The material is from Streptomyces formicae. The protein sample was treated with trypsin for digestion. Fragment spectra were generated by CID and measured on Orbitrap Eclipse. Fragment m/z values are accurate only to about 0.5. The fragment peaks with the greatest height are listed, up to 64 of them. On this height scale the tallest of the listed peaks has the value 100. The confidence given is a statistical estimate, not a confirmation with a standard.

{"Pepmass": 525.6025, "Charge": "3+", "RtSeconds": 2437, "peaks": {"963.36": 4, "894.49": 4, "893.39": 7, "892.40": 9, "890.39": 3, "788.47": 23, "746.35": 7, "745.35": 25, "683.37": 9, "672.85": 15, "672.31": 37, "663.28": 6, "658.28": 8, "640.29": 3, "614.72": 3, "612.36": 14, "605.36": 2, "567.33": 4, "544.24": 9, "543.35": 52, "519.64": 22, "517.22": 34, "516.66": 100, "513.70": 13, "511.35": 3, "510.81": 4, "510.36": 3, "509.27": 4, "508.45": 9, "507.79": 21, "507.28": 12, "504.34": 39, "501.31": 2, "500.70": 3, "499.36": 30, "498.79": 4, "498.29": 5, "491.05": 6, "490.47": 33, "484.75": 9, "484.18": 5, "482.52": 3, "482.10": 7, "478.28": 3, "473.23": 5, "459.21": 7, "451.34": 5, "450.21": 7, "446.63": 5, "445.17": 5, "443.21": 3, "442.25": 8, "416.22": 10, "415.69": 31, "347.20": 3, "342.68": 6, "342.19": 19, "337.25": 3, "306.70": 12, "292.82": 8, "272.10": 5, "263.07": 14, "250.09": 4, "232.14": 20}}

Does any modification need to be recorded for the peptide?
Yes: a TMTpro tag on the N-terminus and oxidation on M5.

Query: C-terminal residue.
Arginine (R)

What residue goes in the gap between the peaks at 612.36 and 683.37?
A difference of 71.01 is observed; it matches alanine (A), residue mass 71.04.

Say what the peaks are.
232.14 y2, 347.20 y3, 543.35 y5, 658.28 y6, 745.35 y7, 892.40 y8, 446.63 y8++, 963.36 y9, 567.33 y11++, 442.25 b1, 499.36 b2, 612.36 b3, 306.70 b3++, 683.37 b4, 342.19 b4++, 415.69 b5++, 459.21 b6++, 516.66 b7++, 672.31 b10++, 640.29 y6-H2O, 507.79 b7-H2O++, 519.64 parent-H2O+++, 443.21 b1 13C, 544.24 y5 13C, 746.35 y7 13C, 893.39 y8 13C

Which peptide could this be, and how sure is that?
- (+304.21)-HGLAM(+15.99)SDPVDGR (0.99)

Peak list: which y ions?
y2, y3, y5, y6, y7, y8, y9 and y11.

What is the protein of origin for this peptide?
Putative oxidoreductase (Putative secreted protein) (KY5_7082, A0A291QJV4), residues 163 to 174.

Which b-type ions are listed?
b1, b2, b3, b4, b5, b6, b7 and b10.

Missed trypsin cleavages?
None were missed.